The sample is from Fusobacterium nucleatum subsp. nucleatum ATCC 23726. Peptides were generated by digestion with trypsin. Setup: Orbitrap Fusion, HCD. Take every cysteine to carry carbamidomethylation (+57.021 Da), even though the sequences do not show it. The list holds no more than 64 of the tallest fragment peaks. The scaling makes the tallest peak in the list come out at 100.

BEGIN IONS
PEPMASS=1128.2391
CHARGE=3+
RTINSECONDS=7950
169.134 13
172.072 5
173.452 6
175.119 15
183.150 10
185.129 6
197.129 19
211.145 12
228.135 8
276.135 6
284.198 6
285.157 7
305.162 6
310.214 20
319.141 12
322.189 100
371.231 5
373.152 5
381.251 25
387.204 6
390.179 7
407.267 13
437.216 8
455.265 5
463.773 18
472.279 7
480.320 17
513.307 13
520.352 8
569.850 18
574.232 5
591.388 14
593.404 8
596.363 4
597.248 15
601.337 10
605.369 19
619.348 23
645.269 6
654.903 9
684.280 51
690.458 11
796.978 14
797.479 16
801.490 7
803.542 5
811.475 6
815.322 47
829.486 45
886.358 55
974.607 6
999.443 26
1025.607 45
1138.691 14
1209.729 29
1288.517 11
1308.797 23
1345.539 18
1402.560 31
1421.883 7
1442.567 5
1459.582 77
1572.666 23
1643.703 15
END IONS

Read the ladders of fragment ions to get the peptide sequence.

The precursor, m/z 1128.2391 with charge state 3+, has neutral mass 3381.695 Da.

The y series is read from the C-terminus and starts from water plus a proton (19.018):
y1 175.119: +156.101 = R
y2 322.189: +147.070 = F
y3 437.216: +115.027 = D
y4 597.248: +160.032 = C(+57.02)
y5 684.280: +87.032 = S
y6 815.322: +131.042 = M
y7 886.358: +71.036 = A
y8 999.443: +113.085 = L/I
y10 1288.517: +289.074 = possibly C(+57.02) + E
y11 1345.539: +57.022 = G
y12 1402.560: +57.021 = G
y13 1459.582: +57.022 = G
y14 1572.666: +113.084 = L/I
y15 1643.703: +71.037 = A
From the final y ion to the full peptide (MH+): 1739.00 = an unread stretch

In the b series, reading runs from the N-terminus and begins at a proton (1.007):
b? 371.231: +370.224 = an unread stretch
b? 472.279: +101.048 = T
b? 619.348: +147.069 = F
b? 829.486: +210.138 = possibly L/I + P
b? 1025.607: +196.121 = possibly P + V
b? 1138.691: +113.084 = L/I
b? 1209.729: +71.038 = A
b? 1308.797: +99.068 = V
b? 1421.883: +113.086 = L/I

Across the two ladders, b 1421.883 to the complement of y 1643.703: 318.12 = an unread stretch

That gives [370.224 Da]TF[210.138 Da][196.121 Da]LAVL[318.12 Da]ALGGG[289.074 Da]LAMSCDFR; these steps do not settle the rest. L stands for leucine or isoleucine, which have the same mass.

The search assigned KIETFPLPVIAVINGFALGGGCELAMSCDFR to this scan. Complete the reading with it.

KIE weighs 370.222, for the gap of 370.224.
PL weighs 210.137, for the gap of 210.138.
PV weighs 196.121, for the gap of 196.121.
NGF weighs 318.133, for the gap of 318.12.
C(cam)E weighs 289.073, for the gap of 289.074.
Its calculated mass is 3381.692 Da, and the precursor gives 3381.695.

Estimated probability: 99%
Peaks accounted for: int PV-CO at 169.13 | int NG at 172.07 | y1 at 175.12 | int PL-CO at 183.15 | int IA at 185.13 | int PV at 197.13 | int PL at 211.15 | int IN at 228.14 | int GFA at 276.14 | int VIA at 284.20 | int ING at 285.16 | y2-NH3 at 305.16 | int LPV at 310.21 | int NGF at 319.14 | y2 at 322.19 | b3 at 371.23 | int PVIA at 381.25 | int NGFA at 390.18 | int PLPV at 407.27 | y3 at 437.22 | b8-NH3^2 at 455.27 | b8^2 at 463.77 | b4 at 472.28 | int PVIAV at 480.32 | b9^2 at 513.31 | int PLPVI at 520.35 | b10^2 at 569.85 | int PLPVIA at 591.39 | int PVIAVI at 593.40 | b11-H2O^2 at 596.36 | y4 at 597.25 | b5-H2O at 601.34 | b11^2 at 605.37 | b5 at 619.35 | b12^2 at 654.90 | y5 at 684.28 | b15^2 at 796.98 | b15^2 iso1 at 797.48 | a7 at 801.49 | b7-H2O at 811.48 | y6 at 815.32 | b7 at 829.49 | y7 at 886.36 | y8 at 999.44 | b9 at 1025.61 | b10 at 1138.69 | b11 at 1209.73 | y10 at 1288.52 | b12 at 1308.80 | y11 at 1345.54 | y12 at 1402.56 | b13 at 1421.88 | y13-NH3 at 1442.57 | y13 at 1459.58 | y14 at 1572.67 | y15 at 1643.70